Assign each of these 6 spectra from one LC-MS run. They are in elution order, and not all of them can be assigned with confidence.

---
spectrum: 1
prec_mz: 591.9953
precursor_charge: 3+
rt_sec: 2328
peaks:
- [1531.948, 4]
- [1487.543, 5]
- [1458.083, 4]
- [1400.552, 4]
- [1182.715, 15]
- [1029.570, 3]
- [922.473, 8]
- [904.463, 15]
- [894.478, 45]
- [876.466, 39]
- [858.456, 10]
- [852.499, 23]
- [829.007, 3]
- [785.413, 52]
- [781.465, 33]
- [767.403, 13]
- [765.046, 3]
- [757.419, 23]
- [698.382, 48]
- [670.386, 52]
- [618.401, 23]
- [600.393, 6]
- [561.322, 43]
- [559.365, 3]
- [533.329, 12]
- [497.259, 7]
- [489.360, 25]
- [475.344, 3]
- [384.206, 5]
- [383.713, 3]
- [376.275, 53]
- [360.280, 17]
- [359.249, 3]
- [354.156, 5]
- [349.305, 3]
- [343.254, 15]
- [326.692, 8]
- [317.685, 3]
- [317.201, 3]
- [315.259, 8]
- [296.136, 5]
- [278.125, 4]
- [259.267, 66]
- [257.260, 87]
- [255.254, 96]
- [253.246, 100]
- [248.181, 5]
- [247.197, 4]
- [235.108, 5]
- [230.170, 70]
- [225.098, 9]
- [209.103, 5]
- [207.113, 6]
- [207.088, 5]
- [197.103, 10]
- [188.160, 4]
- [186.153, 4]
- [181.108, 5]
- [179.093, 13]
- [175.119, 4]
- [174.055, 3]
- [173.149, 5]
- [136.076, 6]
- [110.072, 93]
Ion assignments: {"y1+ +K(tmt)": 376.275, "y2+ +I": 489.360, "y3+ +E": 618.401, "y4+ +Y": 781.465, "y5+ +A": 852.499, "b1+ +(tmt)-L": 343.254, "b2+ +W(diox)": 561.322, "b3+ +H": 698.382, "b4+ +S": 785.413, "b5+ +H": 922.473, "b6++ +A": 497.259, "y1-NH3+": 359.249, "y3-H2O+": 600.393, "b4-H2O+": 767.403, "b4-H2O++": 384.206, "b5-H2O+": 904.463, "a1+": 315.259, "a2+": 533.329, "a3+": 670.386, "a4+": 757.419, "a5+": 894.478, "HA-CO internal": 181.108, "HS-CO internal": 197.103, "HS-H2O internal": 207.088, "AY-CO internal": 207.113, "HA internal": 209.103, "HS internal": 225.098, "AY internal": 235.108, "SHA-H2O internal": 278.125, "SHA internal": 296.136, "imm(H)": 110.072, "imm(Y)": 136.076, "cleaved tag": 230.170}
Ranking:
1) (tmt)-LW(diox)HSHAYEIK(tmt) (confidence 90%)

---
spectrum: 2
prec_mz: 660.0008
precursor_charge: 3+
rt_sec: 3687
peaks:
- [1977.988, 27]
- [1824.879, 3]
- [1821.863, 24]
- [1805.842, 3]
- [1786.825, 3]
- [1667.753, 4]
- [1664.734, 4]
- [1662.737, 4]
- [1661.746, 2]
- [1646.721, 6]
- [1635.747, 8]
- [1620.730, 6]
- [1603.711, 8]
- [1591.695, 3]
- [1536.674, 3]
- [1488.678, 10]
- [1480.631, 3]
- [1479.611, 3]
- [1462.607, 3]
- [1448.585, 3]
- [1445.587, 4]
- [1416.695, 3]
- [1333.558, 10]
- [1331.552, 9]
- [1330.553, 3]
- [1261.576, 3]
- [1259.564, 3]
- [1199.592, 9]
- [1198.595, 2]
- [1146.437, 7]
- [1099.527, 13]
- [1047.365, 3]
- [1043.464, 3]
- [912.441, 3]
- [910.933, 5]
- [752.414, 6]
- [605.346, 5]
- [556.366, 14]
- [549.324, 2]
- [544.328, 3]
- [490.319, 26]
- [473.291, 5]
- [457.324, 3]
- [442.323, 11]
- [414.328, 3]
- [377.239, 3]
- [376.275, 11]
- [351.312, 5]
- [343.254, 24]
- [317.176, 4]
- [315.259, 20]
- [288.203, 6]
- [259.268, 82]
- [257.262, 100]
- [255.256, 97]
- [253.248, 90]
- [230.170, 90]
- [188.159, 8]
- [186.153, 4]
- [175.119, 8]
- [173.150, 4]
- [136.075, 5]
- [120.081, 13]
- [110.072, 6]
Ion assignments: -
Ranking: none found

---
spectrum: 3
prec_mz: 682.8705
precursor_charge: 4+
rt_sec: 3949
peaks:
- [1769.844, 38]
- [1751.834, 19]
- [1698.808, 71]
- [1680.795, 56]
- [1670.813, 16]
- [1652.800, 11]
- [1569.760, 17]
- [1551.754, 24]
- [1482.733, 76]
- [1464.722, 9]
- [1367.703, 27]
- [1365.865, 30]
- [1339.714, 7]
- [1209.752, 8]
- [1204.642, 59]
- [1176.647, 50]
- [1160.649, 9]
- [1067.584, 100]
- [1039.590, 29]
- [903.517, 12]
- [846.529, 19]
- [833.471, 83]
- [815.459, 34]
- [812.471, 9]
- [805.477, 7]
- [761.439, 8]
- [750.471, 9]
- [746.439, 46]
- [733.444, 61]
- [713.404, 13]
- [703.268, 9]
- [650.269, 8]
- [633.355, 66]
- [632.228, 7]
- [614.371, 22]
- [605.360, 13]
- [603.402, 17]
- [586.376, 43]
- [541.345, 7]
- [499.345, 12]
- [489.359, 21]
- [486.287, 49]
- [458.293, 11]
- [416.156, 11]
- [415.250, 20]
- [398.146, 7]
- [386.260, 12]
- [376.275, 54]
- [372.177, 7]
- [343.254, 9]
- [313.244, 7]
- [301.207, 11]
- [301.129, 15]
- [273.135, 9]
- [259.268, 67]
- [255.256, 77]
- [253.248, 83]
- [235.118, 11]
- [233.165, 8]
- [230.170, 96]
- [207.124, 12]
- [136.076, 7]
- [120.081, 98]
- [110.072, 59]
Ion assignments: -
Ranking: no confident match

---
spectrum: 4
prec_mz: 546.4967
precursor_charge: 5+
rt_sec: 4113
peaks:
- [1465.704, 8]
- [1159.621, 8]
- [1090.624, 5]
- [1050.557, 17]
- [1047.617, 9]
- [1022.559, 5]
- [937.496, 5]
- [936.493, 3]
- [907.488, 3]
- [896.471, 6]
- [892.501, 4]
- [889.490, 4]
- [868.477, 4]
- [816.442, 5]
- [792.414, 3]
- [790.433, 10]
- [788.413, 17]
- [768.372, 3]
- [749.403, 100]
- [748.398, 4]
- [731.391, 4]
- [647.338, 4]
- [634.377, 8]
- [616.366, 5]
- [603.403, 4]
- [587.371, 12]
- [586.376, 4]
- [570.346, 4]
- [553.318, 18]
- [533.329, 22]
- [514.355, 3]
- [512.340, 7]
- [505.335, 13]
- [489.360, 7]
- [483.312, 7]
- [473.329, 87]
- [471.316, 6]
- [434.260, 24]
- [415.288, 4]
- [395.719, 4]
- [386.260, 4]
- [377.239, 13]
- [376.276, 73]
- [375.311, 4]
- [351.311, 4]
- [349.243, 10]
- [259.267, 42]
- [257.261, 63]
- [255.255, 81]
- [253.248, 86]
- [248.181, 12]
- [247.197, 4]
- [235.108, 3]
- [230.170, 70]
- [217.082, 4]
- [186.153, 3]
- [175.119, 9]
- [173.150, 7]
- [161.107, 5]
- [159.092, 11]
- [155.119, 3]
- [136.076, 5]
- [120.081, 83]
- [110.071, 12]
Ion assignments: {"y1+ +K(tmt)": 376.276, "y2+ +I": 489.360, "y3+ +N": 603.403, "b6+": 816.442, "b8+ +PH": 1050.557, "b11+ +HYD": 1465.704, "y3-NH3+": 586.376, "b7-NH3+": 896.471, "a8+": 1022.559, "imm(H)": 110.071, "imm(F)": 120.081, "imm(Y)": 136.076, "cleaved tag": 230.170}
Ranking:
1) (tmt)-AN(-nh3)AFLSPHHYDSEAILFNIK(tmt) (confidence 35%)

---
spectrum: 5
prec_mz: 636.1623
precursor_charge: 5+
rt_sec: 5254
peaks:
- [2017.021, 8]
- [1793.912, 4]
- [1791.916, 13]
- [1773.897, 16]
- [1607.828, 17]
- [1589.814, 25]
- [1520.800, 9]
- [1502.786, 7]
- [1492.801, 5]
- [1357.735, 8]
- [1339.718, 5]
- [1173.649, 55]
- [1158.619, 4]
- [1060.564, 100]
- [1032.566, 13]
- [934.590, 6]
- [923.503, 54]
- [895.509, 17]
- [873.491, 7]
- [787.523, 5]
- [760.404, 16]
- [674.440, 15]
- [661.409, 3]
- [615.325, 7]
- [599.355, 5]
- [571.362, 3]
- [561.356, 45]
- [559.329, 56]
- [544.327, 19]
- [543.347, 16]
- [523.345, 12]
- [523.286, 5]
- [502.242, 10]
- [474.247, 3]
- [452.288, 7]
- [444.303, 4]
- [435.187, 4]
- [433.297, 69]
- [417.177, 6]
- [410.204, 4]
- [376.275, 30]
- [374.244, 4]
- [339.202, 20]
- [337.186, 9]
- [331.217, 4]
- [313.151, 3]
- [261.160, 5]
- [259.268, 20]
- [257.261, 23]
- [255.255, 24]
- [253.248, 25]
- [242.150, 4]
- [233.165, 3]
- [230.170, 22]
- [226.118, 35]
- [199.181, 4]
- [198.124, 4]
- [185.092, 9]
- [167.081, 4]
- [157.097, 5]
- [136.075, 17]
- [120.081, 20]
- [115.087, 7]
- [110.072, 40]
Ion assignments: {"y1+ +K(tmt)": 376.275, "y2+ +G": 433.297, "y3+ +Q": 561.356, "y4+ +I": 674.440, "y5+ +I": 787.523, "y6+ +F": 934.590, "y22+++": 873.491, "b1+ +(tmt)-T": 331.217, "b2+ +I": 444.303, "b3+ +D": 559.329, "b7+": 923.503, "b8+ +H": 1060.564, "b9+ +L": 1173.649, "b11+ +PS": 1357.735, "b12+ +Y": 1520.800, "b13+ +S": 1607.828, "b15+ +PS": 1791.916, "b17+ +PQ": 2017.021, "y3-H2O+": 543.347, "y3-NH3+": 544.327, "b11-H2O+": 1339.718, "b12-H2O+": 1502.786, "b13-H2O+": 1589.814, "b15-H2O+": 1773.897, "a7+": 895.509, "a8+": 1032.566, "a12+": 1492.801, "PS-CO internal": 157.097, "PS-H2O internal": 167.081, "PS internal": 185.092, "PQ-CO internal": 198.124, "PQ internal": 226.118, "IF-CO internal": 233.165, "QL internal": 242.150, "IF internal": 261.160, "SPQ internal": 313.151, "PQL internal": 339.202, "LIF internal": 374.244, "PSPQ internal": 410.204, "PSYS internal": 435.187, "PQLI internal": 452.288, "PN(-nh3)GLH internal": 502.242, "PSPQL internal": 523.286, "PQLIF internal": 599.355, "PN(-nh3)GLHL internal": 615.325, "imm(H)": 110.072, "imm(F)": 120.081, "imm(Y)": 136.075, "cleaved tag": 230.170}
Ranking:
1) (tmt)-TIDPN(-nh3)GLHLPSYSPSPQLIFIIQGK(tmt) (confidence 70%)

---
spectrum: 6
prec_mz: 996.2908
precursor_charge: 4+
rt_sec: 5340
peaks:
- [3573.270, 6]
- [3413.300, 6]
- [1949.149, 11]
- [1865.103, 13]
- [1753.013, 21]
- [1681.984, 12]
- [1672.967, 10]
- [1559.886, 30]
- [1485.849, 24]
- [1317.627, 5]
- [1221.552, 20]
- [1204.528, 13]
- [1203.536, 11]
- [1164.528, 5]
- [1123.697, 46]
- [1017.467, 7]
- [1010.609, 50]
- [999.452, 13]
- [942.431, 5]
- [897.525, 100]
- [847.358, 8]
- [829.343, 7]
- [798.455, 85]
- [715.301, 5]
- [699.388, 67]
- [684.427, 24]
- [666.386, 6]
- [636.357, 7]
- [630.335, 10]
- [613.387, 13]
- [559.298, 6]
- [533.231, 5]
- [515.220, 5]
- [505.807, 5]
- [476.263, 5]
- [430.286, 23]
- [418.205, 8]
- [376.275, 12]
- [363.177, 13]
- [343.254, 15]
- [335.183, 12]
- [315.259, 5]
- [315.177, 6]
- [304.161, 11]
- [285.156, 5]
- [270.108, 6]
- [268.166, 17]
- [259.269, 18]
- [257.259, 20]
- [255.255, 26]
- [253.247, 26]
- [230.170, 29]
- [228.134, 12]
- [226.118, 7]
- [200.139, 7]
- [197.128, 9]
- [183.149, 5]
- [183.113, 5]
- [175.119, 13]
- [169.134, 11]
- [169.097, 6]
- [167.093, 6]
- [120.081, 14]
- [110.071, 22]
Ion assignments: {"y1+ +R": 175.119, "y2+ +E": 304.161, "y3+ +N": 418.205, "y4+ +N(-nh3)": 515.220, "y6+ +AE": 715.301, "y7+ +N": 829.343, "y8+ +I": 942.431, "y9+ +G": 999.452, "y11+ +GF": 1203.536, "b1+ +(tmt)-L": 343.254, "b2+ +S": 430.286, "b5+ +PGD": 699.388, "b6+ +V": 798.455, "b7+ +V": 897.525, "b8+ +I": 1010.609, "b9+ +I": 1123.697, "b15+": 1681.984, "b16+ +A": 1753.013, "b18-H2O+": 1949.149, "a1+": 315.259, "PA internal": 169.097, "PV-CO internal": 169.134, "PV internal": 197.128, "NL-CO internal": 200.139, "PAG internal": 226.118, "NL internal": 228.134, "PVA internal": 268.166, "PGD internal": 270.108, "GIN internal": 285.156, "PAGH internal": 363.177, "PAGHPV internal": 559.298, "imm(H)": 110.071, "imm(F)": 120.081, "cleaved tag": 230.170}
Ranking:
1) (tmt)-LSPGDVVIIPAGHPVAITASSNLNLLGFGINAEN(-nh3)NER (confidence 65%)
2) (tmt)-LSPGDVVIIPAGHPVAITASSNLNLLGFGIN(-nh3)AENNER (confidence 5%)

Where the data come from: This sample is of Lathyrus oleraceus subsp. oleraceus origin. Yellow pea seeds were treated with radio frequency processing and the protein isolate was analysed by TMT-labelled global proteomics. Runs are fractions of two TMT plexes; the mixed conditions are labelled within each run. The sample: material: seed protein isolate. Proteolysis was carried out with trypsin. Instrument: Q Exactive.